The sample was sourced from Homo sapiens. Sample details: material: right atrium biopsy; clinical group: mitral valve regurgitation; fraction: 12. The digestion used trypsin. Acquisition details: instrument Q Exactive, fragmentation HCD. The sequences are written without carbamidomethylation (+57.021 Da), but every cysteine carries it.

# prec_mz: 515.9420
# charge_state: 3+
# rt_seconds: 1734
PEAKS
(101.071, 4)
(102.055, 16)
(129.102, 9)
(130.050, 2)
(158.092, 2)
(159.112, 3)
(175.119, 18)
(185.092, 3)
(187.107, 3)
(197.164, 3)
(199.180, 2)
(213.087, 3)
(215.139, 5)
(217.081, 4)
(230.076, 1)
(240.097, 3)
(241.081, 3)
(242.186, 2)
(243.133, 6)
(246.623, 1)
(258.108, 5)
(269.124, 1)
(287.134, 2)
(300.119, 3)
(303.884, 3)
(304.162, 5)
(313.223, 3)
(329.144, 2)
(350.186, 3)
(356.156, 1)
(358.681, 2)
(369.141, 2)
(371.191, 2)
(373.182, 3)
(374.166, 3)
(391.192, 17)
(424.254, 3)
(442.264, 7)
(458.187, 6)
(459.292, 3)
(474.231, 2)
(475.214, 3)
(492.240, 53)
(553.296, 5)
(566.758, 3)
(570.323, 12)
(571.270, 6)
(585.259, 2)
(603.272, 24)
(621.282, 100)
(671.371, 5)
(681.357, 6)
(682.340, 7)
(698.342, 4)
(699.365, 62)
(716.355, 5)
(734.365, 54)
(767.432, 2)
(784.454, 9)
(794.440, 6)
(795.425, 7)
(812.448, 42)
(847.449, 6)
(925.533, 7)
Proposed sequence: KLAEQELIETSER 99%
Mass error: -0.3 ppm; Share of listed intensity explained: 90%; Bond coverage: 11 of 12; Measured neutral mass: 1544.804 Da; Residues whose order the peaks leave open: K1-L2
Fragment ions:
ion	m/z
y5	621.282
b6	699.365
y6	734.365
y4	492.240
b7	812.448
y5-H2O	603.272
y1	175.119
y3	391.192
immonium E	102.055
b5	570.323
a7	784.454
b7-NH3	795.425
b8	925.533
b6-NH3	682.340
b4	442.264
y7	847.449
int AEQE	458.187
int EL	243.133
b6-H2O	681.357
b7-H2O	794.440
y6-H2O	716.355
a6	671.371
y2	304.162
int EQ	258.108
b5-NH3	553.296
int EL-CO	215.139
immonium Q	101.071
int SE	217.081
b3	313.223
b4-H2O	424.254
b6(2+)	350.186
y4-NH3	475.214
y3-NH3	374.166
int EQ-H2O	240.097
y3-H2O	373.182
b2	242.186
y2-NH3	287.134
int QEL	371.191
y4-H2O	474.231
int AEQ	329.144
y1-NH3	158.092
y6-H2O(2+)	358.681
y4(2+)	246.623